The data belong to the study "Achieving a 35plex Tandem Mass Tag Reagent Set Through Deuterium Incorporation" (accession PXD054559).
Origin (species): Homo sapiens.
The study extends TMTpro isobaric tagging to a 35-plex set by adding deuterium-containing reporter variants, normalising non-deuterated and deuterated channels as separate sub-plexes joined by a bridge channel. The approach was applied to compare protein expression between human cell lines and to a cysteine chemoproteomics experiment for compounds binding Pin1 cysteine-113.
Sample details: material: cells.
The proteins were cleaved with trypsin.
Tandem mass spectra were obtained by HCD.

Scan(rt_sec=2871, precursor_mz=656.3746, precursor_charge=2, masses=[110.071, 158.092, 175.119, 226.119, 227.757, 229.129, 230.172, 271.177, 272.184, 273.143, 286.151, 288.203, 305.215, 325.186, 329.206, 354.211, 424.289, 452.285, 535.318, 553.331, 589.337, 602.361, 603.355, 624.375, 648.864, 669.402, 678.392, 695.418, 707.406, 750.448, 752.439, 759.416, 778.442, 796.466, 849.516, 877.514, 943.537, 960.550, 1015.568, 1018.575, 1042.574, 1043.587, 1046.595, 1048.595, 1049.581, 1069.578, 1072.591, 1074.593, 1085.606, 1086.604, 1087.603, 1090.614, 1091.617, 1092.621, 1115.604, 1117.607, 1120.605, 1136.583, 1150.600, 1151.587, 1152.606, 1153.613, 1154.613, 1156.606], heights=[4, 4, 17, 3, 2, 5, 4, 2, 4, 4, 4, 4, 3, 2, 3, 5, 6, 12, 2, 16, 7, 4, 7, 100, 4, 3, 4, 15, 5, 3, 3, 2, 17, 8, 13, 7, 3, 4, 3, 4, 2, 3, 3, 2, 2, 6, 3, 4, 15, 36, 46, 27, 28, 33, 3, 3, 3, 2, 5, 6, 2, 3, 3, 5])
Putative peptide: [TMTpro]-FTPGAVM[Oxidation]LR
Reliability: confident
Also possible: none in contention
Chemical formula: C53[13C]7H99N13[15N]2O15S
Calculated mass: 1310.7341 Da
Error: +0.4 ppm
Share of listed intensity explained: 42%
Cleavages seen: 7 of 8
Protein: Zinc finger CCCH domain-containing protein 13 (ZC3H13, Q5T200)
Protein positions: 1521-1529
Species: Homo sapiens
Observed mass: 1310.735 Da
Residues whose order the peaks leave open: P3-G4
What each peak is: {"y1": 175.119, "y2": 288.203, "y7": 759.416, "b1": 452.285, "b2": 553.331, "b4": 707.406, "b5": 778.442, "b6": 877.514, "y1-NH3": 158.092, "y2-NH3": 271.177, "y7-CH4SO": 695.418, "y8-CH4SO": 796.466, "b2-H2O": 535.318, "b7-CH4SO": 960.550, "a1": 424.289, "a5": 750.448, "a6": 849.516, "precursor-CH4SO 2+": 624.375, "intact tag": 305.215}